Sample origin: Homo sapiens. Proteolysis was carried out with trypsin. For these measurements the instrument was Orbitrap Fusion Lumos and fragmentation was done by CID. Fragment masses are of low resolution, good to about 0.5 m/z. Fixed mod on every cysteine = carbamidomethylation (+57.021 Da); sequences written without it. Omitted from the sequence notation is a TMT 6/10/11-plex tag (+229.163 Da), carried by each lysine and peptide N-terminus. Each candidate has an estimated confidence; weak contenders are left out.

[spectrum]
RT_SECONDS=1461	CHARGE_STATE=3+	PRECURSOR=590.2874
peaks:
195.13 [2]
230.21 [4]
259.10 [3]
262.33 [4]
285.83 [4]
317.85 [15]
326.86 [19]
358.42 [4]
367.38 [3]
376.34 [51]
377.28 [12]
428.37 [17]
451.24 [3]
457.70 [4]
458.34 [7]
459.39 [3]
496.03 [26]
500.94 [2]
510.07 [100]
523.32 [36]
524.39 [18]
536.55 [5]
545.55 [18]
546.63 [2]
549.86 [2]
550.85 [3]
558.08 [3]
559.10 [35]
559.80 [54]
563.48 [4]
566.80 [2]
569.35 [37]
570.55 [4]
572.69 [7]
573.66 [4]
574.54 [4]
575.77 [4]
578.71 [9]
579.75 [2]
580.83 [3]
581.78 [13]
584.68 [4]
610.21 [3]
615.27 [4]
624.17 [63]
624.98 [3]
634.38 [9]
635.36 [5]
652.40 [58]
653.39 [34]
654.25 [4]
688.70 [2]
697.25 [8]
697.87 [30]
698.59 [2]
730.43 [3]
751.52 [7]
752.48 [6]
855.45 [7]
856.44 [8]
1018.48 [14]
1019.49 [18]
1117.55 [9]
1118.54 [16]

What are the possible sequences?
HDEEDYVEM[+15.9949]K
Probability: 0.99
Other contenders: n/a

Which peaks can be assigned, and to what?
376.34 = y1; 523.32 = y2; 262.33 = y2++; 652.40 = y3; 326.86 = y3++; 751.52 = y4; 457.70 = y5++; 855.45 = b5; 428.37 = b5++; 1018.48 = b6; 510.07 = b6++; 1117.55 = b7; 559.10 = b7++; 624.17 = b8++; 697.25 = b9++; 634.38 = y3-H2O; 377.28 = y1 M+1